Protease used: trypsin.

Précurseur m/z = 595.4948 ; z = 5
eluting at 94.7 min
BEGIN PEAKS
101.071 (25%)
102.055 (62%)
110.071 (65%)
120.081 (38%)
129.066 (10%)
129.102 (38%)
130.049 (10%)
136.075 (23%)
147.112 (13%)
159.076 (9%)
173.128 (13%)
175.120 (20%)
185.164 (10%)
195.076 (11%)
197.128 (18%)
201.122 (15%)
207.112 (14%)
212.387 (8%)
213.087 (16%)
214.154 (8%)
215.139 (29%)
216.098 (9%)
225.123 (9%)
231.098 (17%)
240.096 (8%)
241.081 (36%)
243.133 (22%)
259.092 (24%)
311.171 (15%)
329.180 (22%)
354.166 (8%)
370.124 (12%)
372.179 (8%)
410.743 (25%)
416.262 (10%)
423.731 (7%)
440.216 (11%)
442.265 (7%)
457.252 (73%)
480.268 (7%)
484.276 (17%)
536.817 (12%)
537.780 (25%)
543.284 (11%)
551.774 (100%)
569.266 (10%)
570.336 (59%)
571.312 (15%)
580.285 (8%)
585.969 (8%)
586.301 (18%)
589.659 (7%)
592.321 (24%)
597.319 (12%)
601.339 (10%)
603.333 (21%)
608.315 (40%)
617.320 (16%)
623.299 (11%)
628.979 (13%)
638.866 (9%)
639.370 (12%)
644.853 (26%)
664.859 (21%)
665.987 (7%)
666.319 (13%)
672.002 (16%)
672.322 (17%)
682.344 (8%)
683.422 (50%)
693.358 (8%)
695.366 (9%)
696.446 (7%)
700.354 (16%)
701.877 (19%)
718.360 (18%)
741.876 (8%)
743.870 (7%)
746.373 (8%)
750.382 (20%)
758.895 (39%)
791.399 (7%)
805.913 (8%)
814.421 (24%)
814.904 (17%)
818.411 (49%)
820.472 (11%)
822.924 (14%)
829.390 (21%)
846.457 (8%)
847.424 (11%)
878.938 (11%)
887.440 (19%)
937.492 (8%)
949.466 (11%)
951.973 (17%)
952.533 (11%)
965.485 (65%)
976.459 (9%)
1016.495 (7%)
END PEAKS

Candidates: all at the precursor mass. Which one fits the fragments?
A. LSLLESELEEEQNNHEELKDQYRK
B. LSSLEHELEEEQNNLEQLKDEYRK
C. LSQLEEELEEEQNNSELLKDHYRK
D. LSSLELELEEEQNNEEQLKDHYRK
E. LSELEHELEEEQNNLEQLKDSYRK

Answer: C
Totals of matched b and y ions: 2 for A, 2 for B, 21 for C, 7 for D and 3 for E.

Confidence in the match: secure, 99%
Annotated peaks: 110.071 H immonium, 102.055 E immonium, 758.895 y12++, 129.102 y1-H2O, 644.853 y10++, 101.071 Q immonium, 592.321 y9-H2O++, 814.421 y13-NH3++, 136.075 Y immonium, 329.180 b3, 603.333 y4, 829.390 b7, 750.382 y12-NH3++, 701.877 y11++, 887.440 y14++, 586.301 y4-NH3, 718.360 y5, 951.973 y15++, 700.354 b6, 571.312 b5, 311.171 b3-H2O, 201.122 b2, 822.924 y13++, 173.128 a2, 147.112 y1, 536.817 y8++, 878.938 y14-NH3++, 601.339 y9++, 846.457 y6, 682.344 b6-H2O, 693.358 y11-NH3++, 442.265 b4, 1016.495 y16++, 423.731 y6++, 480.268 y7++